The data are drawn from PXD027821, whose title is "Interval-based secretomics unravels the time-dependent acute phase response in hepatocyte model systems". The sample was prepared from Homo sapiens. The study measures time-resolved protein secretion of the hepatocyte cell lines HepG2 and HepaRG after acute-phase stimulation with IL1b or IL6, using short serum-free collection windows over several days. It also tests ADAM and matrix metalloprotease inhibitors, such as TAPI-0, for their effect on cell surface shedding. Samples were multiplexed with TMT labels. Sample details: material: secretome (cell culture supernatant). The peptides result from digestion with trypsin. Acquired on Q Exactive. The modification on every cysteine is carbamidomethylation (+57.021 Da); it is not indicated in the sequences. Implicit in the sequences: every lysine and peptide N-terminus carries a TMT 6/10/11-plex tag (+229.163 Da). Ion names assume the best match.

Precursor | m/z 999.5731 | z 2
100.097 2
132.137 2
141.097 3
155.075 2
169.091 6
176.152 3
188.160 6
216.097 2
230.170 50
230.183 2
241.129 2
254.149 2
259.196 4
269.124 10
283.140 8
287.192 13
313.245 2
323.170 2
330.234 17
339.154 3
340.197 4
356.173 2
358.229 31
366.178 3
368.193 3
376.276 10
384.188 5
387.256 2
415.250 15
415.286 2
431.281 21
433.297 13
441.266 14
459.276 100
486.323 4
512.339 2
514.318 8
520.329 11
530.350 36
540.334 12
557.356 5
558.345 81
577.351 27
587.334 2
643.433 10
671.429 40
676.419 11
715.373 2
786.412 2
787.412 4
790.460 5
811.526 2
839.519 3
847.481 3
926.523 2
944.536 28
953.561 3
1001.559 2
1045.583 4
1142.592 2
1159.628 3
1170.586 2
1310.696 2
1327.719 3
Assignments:
  376.276 y1 +K
  433.297 y2 +G
  520.329 y3 +S
  577.351 y4 +G
  676.419 y5 +V
  790.460 y6 +N
  847.481 y7 +G
  944.536 y8 +P
  1045.583 y9 +T
  1159.628 y10 +N
  1327.719 y12 +PA
  287.192 b1 +G
  358.229 b2 +A
  459.276 b3 +T
  558.345 b4 +V
  671.429 b5 +L
  839.519 b7 +PA
  953.561 b8 +N
  415.286 y2-H2O
  926.523 y8-H2O
  1142.592 y10-NH3
  1310.696 y12-NH3
  441.266 b3-H2O
  540.334 b4-H2O
  259.196 a1
  330.234 a2
  431.281 a3
  530.350 a4
  643.433 a5
  811.526 a7
  216.097 int(NT)
  269.124 int(PGN)
  283.140 int(PAN)
  368.193 int(PGNV)
  384.188 int(PANT)
  230.170 intact tag
Peptide: GATVLPANTPGNVGSGK
Match probability: 0.99
PTMs: only the fixed ones | Elemental formula: C81[13C]8H150N22[15N]2O27 | Theoretical neutral mass: 1997.1311 Da | Explained intensity: 86% | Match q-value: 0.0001 | Precursor neutral mass: 1997.132 Da | Stretches of unproven order: P6-A7